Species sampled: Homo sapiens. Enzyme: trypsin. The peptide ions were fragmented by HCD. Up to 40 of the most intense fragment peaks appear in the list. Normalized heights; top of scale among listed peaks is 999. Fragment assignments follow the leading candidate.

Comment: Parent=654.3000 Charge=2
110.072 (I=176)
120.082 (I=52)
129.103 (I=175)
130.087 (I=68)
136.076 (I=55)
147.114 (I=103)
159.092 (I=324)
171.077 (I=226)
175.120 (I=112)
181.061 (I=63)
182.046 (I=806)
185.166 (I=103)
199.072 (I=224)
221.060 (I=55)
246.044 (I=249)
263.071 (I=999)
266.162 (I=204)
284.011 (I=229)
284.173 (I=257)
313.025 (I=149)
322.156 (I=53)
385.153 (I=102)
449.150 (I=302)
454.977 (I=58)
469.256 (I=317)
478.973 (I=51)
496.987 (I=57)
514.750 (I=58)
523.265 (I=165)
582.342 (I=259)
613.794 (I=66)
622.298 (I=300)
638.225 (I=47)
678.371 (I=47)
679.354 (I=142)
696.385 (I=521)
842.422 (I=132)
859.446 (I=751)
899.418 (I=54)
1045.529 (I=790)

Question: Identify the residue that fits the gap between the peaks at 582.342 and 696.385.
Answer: Measured gap 114.043 versus residue mass 114.043: a match to asparagine (N).

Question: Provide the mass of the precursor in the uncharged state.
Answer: 1306.585 Da, the result of (m/z minus 1.00728) times 2.

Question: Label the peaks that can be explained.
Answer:
- y1+ +K, 147.114
- y2+ +H, 284.173
- y4+ +GQ, 469.256
- y5+ +L, 582.342
- y6+ +N, 696.385
- y7+ +Y, 859.446
- y8+ +W, 1045.529
- y8++, 523.265
- b2+ +DM[Oxidation], 263.071
- b3+ +W, 449.150
- y1-H2O+, 129.103
- y1-NH3+, 130.087
- y2-H2O+, 266.162
- y6-NH3+, 679.354
- y7-NH3+, 842.422
- y8-NH3++, 514.750
- b2-CH4SO+, 199.072
- b3-CH4SO+, 385.153
- parent-CH4SO++, 622.298
- imm. H, 110.072
- imm. Y, 136.076
- imm. W, 159.092

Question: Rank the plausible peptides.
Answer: DM[Oxidation]WYNLGQHK
Probability correct: 0.99
Close rivals: nothing close